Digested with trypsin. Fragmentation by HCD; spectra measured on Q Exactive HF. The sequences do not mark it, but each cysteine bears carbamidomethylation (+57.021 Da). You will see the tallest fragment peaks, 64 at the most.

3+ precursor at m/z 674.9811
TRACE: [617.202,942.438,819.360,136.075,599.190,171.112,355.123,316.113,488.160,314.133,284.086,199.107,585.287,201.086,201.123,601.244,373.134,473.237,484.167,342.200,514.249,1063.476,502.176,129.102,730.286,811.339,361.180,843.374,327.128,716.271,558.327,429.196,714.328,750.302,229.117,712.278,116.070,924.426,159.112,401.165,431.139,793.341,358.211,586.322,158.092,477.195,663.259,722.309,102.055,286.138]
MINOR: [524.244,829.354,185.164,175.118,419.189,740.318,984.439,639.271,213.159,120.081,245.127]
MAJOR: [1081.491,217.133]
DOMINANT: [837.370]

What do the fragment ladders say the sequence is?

For the precursor at m/z 674.9811 in charge state 3+, the neutral mass is 2021.921 Da.

y series, read from the C-terminus, beginning at water plus a proton (19.018):
y1 175.118: +156.100 = R
y? 361.180: +186.062 = maybe W, or A + D, or E + G; order not shown
y? 524.244: +163.064 = Y
y? 639.271: +115.027 = D
y? 740.318: +101.047 = T
y? 837.370: +97.052 = P
y? 984.439: +147.069 = F
y? 1081.491: +97.052 = P
Mass difference, last y ion to MH+: 941.44 = a stretch of undetermined residues

For the b series, read from the N-terminus and start from a proton (1.007):
b2 213.159: +212.152 = maybe L/I + V; order not shown
b3 342.200: +129.041 = E
b5 514.249: +172.049 = maybe D + G; order not shown
b6 585.287: +71.038 = A
b7 714.328: +129.041 = E
b8 829.354: +115.026 = D
b9 942.438: +113.084 = L/I

These steps get as far as [212.152 Da]E[172.049 Da]AEDLPFPTDY[186.062 Da]R, leaving the gaps open. I and L are not distinguished.

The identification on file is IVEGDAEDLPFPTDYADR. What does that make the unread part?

IV weighs 212.152, for the gap of 212.152.
GD weighs 172.048, for the gap of 172.049.
AD weighs 186.064, for the gap of 186.062.
Peptide mass: 2021.922 Da (calculated).

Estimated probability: 0.99
Peak labels:
102.055 → immonium E
120.081 → immonium F
136.075 → immonium Y
158.092 → y1-17
171.112 → int. PT-28
175.118 → y1
185.164 → a2
199.107 → int. PT
201.086 → int. AE
201.123 → int. VE-28
213.159 → b2
217.133 → int. PF-28
229.117 → int. VE
245.127 → int. PF
286.138 → int. VEG
314.133 → int. PTD
316.113 → int. DAE
342.200 → b3
358.211 → int. LPF
361.180 → y3
373.134 → int. EGDA
401.165 → int. VEGD
419.189 → y7^2
429.196 → int. AEDL
431.139 → int. DAED
473.237 → int. DLPF
477.195 → int. PTDY
514.249 → b5
524.244 → y4
585.287 → b6
639.271 → y5
663.259 → int. PTDYAD
714.328 → b7
722.309 → y6-18
740.318 → y6
811.339 → b8-18
819.360 → y7-18
829.354 → b8
837.370 → y7
924.426 → b9-18
942.438 → b9
984.439 → y8
1063.476 → y9-18
1081.491 → y9